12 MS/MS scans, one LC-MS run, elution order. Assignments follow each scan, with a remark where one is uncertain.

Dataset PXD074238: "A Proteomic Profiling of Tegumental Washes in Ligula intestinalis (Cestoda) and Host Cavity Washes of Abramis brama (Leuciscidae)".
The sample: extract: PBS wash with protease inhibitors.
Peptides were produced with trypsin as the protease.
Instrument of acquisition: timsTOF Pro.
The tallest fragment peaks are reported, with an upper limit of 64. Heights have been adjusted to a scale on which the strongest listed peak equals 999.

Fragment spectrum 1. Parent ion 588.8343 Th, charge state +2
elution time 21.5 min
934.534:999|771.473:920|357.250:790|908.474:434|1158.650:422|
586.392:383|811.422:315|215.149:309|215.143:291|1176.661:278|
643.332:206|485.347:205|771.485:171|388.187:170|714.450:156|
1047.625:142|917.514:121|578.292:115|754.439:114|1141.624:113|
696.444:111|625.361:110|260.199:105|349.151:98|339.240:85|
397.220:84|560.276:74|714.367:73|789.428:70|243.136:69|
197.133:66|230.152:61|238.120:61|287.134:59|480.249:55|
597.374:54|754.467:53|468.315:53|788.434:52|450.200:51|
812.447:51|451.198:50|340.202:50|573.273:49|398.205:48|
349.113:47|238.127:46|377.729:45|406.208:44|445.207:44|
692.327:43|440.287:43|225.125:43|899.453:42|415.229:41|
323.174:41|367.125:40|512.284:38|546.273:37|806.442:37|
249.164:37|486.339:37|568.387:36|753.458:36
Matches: unassigned
Measured neutral mass: 1175.654 Da

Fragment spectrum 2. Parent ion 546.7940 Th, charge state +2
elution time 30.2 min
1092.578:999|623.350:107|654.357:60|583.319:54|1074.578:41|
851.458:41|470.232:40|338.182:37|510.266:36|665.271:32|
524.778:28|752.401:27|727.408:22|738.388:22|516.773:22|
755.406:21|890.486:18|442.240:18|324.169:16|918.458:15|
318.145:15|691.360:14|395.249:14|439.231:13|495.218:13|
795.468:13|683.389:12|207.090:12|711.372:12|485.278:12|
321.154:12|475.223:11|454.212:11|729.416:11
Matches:
  [Formyl]-GRVELATYR (confidence 0.80)
Measured neutral mass: 1091.573 Da
Annotation: y2-NH3 = 321.154 | b3-NH3 = 324.169 | y2 = 338.182 | y3 = 439.231 | a4 = 442.240 | b4 = 470.232 | y4 = 510.266 | b5 = 583.319 | y5 = 623.350 | b6 = 654.357 | a7 = 727.408 | b7-NH3 = 738.388 | y6 = 752.401 | b7 = 755.406 | y7 = 851.458 | b8 = 918.458 | precursor = 1092.578

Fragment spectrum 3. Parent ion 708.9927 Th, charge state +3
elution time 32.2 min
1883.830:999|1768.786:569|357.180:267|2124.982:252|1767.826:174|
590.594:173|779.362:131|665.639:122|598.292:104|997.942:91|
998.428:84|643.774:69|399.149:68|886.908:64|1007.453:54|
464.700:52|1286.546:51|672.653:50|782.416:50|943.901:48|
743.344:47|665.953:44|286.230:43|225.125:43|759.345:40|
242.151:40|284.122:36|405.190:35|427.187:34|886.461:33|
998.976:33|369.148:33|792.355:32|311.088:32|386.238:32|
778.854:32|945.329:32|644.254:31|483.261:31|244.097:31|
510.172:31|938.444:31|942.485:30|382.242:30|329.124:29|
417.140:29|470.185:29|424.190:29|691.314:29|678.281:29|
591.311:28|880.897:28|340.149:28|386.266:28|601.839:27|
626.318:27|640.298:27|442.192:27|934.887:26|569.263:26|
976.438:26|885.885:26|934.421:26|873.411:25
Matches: unknown
Measured neutral mass: 2123.956 Da

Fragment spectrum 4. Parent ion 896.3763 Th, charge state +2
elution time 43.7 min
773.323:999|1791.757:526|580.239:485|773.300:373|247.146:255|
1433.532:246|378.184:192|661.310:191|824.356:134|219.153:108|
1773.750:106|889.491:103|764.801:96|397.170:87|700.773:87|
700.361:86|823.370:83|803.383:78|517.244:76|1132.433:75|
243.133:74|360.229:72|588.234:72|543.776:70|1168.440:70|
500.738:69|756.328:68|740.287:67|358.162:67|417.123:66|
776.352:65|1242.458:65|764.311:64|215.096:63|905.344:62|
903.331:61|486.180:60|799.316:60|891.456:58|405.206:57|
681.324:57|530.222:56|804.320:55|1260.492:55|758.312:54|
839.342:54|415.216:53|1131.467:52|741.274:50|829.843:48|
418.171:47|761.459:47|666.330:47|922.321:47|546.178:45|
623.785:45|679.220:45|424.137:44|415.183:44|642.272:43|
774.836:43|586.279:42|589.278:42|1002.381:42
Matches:
  FVIN[Deamidated]GEDIYC[Carbamidomethyl]SDC[Carbamidomethyl]AK (confidence 0.95)
Intensity explained: 49%
Measured neutral mass: 1790.738 Da
Residues the ladder does not order: F1-V2, N4-G5, Y9-C10, S11-D12, C13-K15
Annotation: a2 = 219.153 | b2 = 247.146 | internal EDI = 358.162 | b3 = 360.229 | y3 = 378.184 | internal IN[Deamidated]GE = 415.183 | y5 = 580.239 | b6 = 661.310 | y13-H2O^2 = 764.311 | y13-NH3^2 = 764.801 | y13^2 = 773.323 | b7 = 776.352 | y7 = 903.331 | y10-H2O = 1242.458 | y10 = 1260.492 | precursor = 1791.757

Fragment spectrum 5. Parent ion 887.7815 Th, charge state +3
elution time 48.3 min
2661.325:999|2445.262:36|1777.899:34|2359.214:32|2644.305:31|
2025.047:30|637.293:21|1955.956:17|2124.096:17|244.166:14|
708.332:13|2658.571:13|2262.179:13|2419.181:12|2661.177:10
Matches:
  TDSPQ[Ammonia-loss]VPLTRPGETQTYTWYLPK (confidence 0.20)
  TDSPQVPLTRPGETQ[Ammonia-loss]TYTWYLPK (confidence 0.10)
Measured neutral mass: 2660.323 Da
Annotation (best match): y2 = 244.166 | b7 = 708.332 | b18 = 1955.956 | y21 = 2445.262 | precursor = 2661.325

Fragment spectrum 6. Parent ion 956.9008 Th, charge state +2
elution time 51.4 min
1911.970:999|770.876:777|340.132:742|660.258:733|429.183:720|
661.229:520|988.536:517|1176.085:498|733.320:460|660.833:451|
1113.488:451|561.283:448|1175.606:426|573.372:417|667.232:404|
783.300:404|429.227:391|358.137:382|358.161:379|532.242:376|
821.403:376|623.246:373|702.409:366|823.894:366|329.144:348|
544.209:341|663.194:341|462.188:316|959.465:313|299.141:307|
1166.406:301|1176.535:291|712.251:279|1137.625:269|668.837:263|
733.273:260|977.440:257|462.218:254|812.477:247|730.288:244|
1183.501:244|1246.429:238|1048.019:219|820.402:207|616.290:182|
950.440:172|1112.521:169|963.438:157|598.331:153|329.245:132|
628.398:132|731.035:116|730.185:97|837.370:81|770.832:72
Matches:
  C[Pyro-carbamidomethyl]TLADDAAYEC[Carbamidomethyl]VVGEEK (confidence 0.40)
Measured neutral mass: 1911.787 Da
Annotation: b3-H2O = 340.132 | b3 = 358.137 | b4 = 429.183 | y4 = 462.218 | b5 = 544.209 | y5 = 561.283 | b7-H2O = 712.251 | b8-H2O = 783.300 | y7 = 820.402

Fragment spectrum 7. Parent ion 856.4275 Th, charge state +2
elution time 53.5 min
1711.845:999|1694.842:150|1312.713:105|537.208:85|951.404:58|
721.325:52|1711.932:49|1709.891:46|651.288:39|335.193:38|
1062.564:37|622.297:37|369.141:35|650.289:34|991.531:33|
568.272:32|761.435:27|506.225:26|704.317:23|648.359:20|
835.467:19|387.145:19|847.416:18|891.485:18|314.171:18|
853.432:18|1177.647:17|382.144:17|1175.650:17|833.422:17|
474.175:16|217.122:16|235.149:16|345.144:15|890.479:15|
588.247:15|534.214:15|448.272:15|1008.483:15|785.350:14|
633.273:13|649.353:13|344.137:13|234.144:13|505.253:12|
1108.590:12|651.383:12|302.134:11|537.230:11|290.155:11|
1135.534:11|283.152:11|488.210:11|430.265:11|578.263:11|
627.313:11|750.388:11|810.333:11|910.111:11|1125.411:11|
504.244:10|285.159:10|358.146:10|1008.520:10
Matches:
  [Formyl]-NQEHLATELAELTSK (confidence 0.85)
Intensity explained: 67%
Measured neutral mass: 1710.840 Da
Residues the ladder does not order: N1-E3, S14-K15
Annotation: y2 = 234.144 | internal ATE = 302.134 | internal ELA = 314.171 | y3 = 335.193 | y4-H2O = 430.265 | y4 = 448.272 | b4 = 537.208 | b10^2 = 568.272 | a5 = 622.297 | y6 = 648.359 | b5 = 650.289 | b6 = 721.325 | y7 = 761.435 | precursor-H2O^2 = 847.416 | y8 = 890.479 | b8 = 951.404 | y9 = 991.531 | y10 = 1062.564 | b10 = 1135.534 | y11 = 1175.650 | y12 = 1312.713 | precursor = 1711.845

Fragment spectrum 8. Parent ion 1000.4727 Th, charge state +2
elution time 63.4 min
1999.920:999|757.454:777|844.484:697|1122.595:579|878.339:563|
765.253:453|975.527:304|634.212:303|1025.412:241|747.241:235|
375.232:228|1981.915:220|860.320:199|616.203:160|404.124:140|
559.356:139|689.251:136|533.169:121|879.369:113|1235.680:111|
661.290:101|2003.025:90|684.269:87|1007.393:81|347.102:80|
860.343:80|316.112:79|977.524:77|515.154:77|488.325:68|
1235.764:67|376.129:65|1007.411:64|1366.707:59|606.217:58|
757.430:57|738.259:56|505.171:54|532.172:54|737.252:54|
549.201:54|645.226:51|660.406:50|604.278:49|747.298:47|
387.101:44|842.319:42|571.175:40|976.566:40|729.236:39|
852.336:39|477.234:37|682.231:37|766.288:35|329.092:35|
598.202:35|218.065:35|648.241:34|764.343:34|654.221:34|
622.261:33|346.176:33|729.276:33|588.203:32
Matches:
  GC[Carbamidomethyl]GEQ[Deamidated]TMIFMSPTALSIR (confidence 0.95)
Intensity explained: 77%
Measured neutral mass: 1998.931 Da
Residues the ladder does not order: G1-E4, S16-R18
Annotation: internal GEQ[Deamidated] = 316.112 | internal C[Carbamidomethyl]GE-H2O = 329.092 | internal C[Carbamidomethyl]GE = 347.102 | y3 = 375.232 | a4 = 376.129 | b4 = 404.124 | y4 = 488.325 | a5 = 505.171 | b5-H2O = 515.154 | b5 = 533.169 | y5 = 559.356 | a6 = 606.217 | b6-H2O = 616.203 | b6 = 634.212 | y6 = 660.406 | b7-H2O = 747.241 | y7 = 757.454 | b7 = 765.253 | y8 = 844.484 | b8-H2O = 860.320 | b8 = 878.339 | y9 = 975.527 | b9-H2O = 1007.393 | b9 = 1025.412 | y10 = 1122.595 | y11 = 1235.680 | y12 = 1366.707 | precursor = 1999.920

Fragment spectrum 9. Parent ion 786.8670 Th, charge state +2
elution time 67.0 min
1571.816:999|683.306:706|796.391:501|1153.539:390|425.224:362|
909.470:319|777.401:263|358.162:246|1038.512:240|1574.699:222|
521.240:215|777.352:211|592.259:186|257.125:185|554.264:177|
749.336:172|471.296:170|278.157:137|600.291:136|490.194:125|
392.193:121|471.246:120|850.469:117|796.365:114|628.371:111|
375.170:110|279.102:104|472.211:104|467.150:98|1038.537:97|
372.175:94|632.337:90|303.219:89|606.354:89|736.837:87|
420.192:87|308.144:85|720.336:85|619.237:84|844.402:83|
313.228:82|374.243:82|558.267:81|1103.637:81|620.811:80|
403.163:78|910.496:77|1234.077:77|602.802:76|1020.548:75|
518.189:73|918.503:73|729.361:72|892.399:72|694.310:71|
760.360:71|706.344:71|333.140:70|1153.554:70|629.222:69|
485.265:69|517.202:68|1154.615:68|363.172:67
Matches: unknown
Measured neutral mass: 1571.719 Da

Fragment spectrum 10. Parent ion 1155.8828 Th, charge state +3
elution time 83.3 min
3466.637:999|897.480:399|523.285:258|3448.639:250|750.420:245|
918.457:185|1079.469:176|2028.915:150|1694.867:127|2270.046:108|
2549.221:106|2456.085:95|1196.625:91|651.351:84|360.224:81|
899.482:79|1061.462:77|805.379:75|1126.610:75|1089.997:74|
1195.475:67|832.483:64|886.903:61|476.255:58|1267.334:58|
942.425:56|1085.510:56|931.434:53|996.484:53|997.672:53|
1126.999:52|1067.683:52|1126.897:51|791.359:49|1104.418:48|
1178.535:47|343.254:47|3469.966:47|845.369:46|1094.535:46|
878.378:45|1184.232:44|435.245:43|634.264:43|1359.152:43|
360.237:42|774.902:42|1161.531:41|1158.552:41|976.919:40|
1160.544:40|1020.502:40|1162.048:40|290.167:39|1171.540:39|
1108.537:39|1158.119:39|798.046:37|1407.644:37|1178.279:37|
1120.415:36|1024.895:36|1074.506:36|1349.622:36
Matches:
  KAEM[Oxidation]DNVITQMDNYTQQELADLFVQYNVK with an M+1 precursor (confidence 0.65)
  KAEM[Oxidation]DNVITQMDN[Deamidated]YTQQELADLFVQYNVK (confidence 0.10)
  KAEM[Oxidation]DN[Deamidated]VITQMDNYTQQELADLFVQYNVK (confidence 0.05)
Measured neutral mass: 3464.627 Da (M+1 peak)
Annotation (best match): y3 = 360.224 | y4 = 523.285 | y5 = 651.351 | y6 = 750.420 | y13-H2O^2 = 774.902 | y7 = 897.480 | y18-H2O^2 = 1085.510 | y18^2 = 1094.535 | b20-H2O^2 = 1161.531 | y10 = 1196.625 | b23-NH3^2 = 1349.622 | b24^2 = 1407.644 | y14 = 1694.867

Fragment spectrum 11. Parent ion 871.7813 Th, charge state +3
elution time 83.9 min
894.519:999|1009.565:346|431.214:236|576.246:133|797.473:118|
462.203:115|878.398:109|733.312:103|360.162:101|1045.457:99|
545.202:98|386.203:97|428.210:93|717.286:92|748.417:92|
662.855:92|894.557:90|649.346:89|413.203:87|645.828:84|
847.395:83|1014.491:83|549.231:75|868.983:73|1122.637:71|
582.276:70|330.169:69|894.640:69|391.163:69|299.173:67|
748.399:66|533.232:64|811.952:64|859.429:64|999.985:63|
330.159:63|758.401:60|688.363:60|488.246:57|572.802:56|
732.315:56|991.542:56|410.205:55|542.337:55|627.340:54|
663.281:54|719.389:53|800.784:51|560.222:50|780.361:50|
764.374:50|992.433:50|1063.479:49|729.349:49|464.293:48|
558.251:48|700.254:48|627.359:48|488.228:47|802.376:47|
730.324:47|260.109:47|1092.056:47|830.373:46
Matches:
  SE[Methyl]LSGNFENAILAMLDPPHVFAVK (confidence 0.80)
Measured neutral mass: 2612.322 Da
Annotation: internal NAI = 299.173 | internal NFE = 391.163 | b4-H2O = 413.203 | b4 = 431.214 | y4 = 464.293 | b5 = 488.228 | y11^2 = 627.340 | internal PPHVFA = 649.346 | y12^2 = 662.855 | y13^2 = 719.389 | b7-NH3 = 732.315 | y7 = 797.473 | b8 = 878.398 | y8 = 894.519 | y9-H2O = 991.542 | b9 = 992.433 | y9 = 1009.565 | b10-H2O = 1045.457 | b10 = 1063.479 | y20^2 = 1092.056 | y10 = 1122.637

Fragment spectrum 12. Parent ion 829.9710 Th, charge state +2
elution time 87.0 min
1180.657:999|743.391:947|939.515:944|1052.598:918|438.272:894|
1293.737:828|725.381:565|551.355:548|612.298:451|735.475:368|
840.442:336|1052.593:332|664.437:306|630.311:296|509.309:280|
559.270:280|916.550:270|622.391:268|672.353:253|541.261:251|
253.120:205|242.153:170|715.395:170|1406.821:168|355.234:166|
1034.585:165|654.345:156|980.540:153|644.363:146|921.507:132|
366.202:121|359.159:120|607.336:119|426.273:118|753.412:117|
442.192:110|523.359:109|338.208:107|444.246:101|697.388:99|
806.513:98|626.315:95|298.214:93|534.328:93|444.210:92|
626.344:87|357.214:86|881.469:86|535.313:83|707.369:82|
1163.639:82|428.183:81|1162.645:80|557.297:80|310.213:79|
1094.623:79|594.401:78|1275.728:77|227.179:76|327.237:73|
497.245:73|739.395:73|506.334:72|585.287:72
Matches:
  LSVGADLTPVVQILAY (confidence 0.75)
Measured neutral mass: 1657.927 Da
Annotation: y2 = 253.120 | internal ILA = 298.214 | internal QIL = 355.234 | b4 = 357.214 | y3 = 366.202 | internal QILA = 426.273 | y5 = 607.336 | b8-H2O = 739.395 | b11-H2O = 1034.585 | b11 = 1052.598 | b12-H2O = 1162.645 | b12-NH3 = 1163.639 | b12 = 1180.657 | b13-H2O = 1275.728 | b13 = 1293.737 | b14 = 1406.821